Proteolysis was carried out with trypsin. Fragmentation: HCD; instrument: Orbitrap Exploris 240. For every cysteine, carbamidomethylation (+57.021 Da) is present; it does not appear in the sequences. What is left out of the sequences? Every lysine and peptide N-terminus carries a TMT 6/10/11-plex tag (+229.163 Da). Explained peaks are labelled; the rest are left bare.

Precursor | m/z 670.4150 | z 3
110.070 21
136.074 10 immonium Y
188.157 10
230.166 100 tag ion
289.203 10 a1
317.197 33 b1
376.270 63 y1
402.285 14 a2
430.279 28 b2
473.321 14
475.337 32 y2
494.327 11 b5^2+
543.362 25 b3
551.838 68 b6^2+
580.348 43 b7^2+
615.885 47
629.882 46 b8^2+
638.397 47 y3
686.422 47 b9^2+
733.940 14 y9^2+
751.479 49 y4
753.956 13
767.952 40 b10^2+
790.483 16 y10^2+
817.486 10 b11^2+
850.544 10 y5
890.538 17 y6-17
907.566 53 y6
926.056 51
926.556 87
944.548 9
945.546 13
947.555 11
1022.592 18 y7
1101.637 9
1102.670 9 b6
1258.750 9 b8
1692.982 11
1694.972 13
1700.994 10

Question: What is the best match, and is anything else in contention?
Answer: SILSKDGVLYVK (99%)